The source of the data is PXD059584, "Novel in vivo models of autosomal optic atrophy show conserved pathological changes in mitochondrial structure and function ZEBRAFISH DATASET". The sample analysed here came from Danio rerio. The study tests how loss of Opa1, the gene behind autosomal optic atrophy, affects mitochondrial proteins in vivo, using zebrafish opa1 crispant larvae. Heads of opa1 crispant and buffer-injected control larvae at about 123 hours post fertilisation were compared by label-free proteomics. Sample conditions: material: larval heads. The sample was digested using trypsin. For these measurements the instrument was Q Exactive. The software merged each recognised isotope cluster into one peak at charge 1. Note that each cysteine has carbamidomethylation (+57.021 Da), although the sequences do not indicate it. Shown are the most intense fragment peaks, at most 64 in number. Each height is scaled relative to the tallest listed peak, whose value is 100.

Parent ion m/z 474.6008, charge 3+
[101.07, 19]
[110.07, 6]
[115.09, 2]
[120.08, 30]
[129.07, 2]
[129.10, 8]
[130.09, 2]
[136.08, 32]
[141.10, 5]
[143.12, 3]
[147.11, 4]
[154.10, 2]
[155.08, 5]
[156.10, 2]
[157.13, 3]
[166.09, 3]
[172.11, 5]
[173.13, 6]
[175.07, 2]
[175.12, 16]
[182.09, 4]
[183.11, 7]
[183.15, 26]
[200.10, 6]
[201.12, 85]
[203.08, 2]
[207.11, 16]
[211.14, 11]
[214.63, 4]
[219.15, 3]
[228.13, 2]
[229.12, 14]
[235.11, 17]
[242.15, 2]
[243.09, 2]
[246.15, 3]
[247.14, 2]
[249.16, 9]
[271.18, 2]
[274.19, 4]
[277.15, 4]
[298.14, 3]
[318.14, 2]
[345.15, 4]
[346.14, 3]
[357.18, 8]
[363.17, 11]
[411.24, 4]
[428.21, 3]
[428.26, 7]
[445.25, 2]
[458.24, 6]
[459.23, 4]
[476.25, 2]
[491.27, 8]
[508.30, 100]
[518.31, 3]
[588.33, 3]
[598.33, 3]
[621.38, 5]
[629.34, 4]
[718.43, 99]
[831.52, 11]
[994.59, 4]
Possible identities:
1. DLQAYLPIPHVR [99%]
Formula: C66H104N18O17
Calculated monoisotopic mass: 1420.7827 Da
Explained intensity: 78%
Bonds covered: 10 of 11
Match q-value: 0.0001
From protein: Inner nuclear membrane protein Man1 (lemd3, Q5TZH9)
Position in protein: 618-629
Species: Danio rerio
Order not shown by the fragments: D1-L2
Matched peaks:
ion	m/z
imm. Q	101.07
imm. H	110.07
imm. Y	136.08
internal-QA-CO	172.11
y1	175.12
internal-LP-CO	183.15
internal-QA	200.10
a2	201.12
internal-AY-CO	207.11
internal-LP	211.14
b2	229.12
internal-AY	235.11
internal-LQ	242.15
internal-YL-CO	249.16
y2	274.19
internal-YL	277.15
b3	357.18
internal-QAY	363.17
y3	411.24
b4	428.21
internal-AYLP	445.25
internal-LQAY	476.25
y4-NH3	491.27
y4	508.30
y5	621.38
y6	718.43
y7	831.52
y8	994.59